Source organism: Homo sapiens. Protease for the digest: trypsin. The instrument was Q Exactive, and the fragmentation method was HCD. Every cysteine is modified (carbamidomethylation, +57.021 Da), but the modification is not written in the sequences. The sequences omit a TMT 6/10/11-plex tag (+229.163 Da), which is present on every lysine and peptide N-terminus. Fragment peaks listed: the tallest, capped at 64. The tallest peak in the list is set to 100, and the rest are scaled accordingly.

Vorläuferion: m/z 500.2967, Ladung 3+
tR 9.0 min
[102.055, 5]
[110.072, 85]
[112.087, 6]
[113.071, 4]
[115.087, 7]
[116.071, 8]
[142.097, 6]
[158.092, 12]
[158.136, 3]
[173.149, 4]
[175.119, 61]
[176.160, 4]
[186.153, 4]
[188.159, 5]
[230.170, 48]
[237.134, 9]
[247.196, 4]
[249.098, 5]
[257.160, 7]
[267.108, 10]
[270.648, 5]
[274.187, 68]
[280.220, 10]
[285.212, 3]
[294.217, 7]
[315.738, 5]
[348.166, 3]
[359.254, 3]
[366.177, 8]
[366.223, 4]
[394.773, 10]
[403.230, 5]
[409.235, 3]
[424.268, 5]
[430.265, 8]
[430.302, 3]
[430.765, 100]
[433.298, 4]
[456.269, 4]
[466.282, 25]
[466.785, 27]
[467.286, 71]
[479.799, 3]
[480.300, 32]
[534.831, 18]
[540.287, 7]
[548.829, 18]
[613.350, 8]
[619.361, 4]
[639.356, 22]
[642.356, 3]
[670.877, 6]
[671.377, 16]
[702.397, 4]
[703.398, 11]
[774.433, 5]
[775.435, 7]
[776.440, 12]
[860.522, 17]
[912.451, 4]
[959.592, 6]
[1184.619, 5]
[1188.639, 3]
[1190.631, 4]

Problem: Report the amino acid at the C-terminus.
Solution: Arginine (R).

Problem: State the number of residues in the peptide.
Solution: 9 residues in total.

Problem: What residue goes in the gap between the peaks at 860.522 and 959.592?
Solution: The distance between the peaks is 99.070, which fits the residue mass of valine (V), 99.068.

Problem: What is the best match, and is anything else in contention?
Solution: KASDVHEVR (prob. 0.99)

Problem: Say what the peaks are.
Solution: {"102.055": "immonium E", "110.072": "immonium H", "112.087": "immonium R-NH3", "158.092": "y1-NH3", "175.119": "y1", "230.170": "cleaved tag", "237.134": "internal VH", "249.098": "internal HE-H2O", "257.160": "y2-NH3", "267.108": "internal HE", "270.648": "y4(2+)", "274.187": "y2", "294.217": "b1(2+)", "348.166": "internal VHE-H2O", "366.177": "internal VHE", "403.230": "y3", "430.765": "b4(2+)", "480.300": "b5(2+)", "540.287": "y4", "548.829": "b6(2+)", "613.350": "b7(2+)", "639.356": "y5", "860.522": "b4", "912.451": "y8", "959.592": "b5"}

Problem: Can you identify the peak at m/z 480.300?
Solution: m/z 480.300 corresponds to b5(2+), i.e. the first 5 residues (KASDV), charge 2+.

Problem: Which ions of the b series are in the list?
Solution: b1, b4, b5, b6 and b7.

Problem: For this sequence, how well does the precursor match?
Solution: +0.9 ppm, based on a calculated m/z of 500.2963.